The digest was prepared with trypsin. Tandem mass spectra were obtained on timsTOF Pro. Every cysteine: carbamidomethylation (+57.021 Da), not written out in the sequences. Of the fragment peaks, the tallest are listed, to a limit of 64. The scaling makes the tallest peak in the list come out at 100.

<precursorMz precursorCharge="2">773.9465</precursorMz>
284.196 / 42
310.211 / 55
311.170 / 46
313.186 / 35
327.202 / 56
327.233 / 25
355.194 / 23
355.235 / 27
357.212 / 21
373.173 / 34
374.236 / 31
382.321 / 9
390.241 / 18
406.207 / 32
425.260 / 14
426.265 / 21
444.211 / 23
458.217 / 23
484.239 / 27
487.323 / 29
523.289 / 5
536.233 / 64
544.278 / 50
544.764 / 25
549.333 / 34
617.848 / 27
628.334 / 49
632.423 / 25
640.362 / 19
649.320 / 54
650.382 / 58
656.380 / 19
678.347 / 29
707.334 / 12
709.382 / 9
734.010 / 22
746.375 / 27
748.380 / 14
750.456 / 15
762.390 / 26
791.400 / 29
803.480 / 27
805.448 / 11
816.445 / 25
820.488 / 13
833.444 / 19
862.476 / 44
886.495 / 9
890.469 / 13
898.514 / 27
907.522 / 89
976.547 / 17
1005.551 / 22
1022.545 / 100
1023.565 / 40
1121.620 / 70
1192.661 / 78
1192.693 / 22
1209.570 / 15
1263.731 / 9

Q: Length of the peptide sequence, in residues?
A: The peptide has 15 residues.

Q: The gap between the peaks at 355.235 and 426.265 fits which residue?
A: The difference is 71.030, which corresponds to alanine (A), residue mass 71.037.

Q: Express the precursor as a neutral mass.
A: M = (m/z − 1.00728) × 2 = 1545.878 Da.

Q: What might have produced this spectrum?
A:
1) VALAAVDSAVYILNK [almost certain]

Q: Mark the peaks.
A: 374.236 (y3); 487.323 (y4); 650.382 (y5); 820.488 (y7); 907.522 (y8); 1022.545 (y9); 1121.620 (y10); 1192.661 (y11); 284.196 (b3); 355.235 (b4); 426.265 (b5); 640.362 (b7); 357.212 (y3-NH3); 803.480 (y7-NH3); 709.382 (b8-H2O); 327.202 (int(ALAA)); 373.173 (int(AVDS))

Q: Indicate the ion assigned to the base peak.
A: Identity of m/z 1022.545: y9 - the last 9 residues (DSAVYILNK), charge 1+.

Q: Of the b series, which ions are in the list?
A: b3, b4, b5 and b7.

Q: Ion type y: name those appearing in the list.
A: y3, y4, y5, y7, y8, y9, y10 and y11.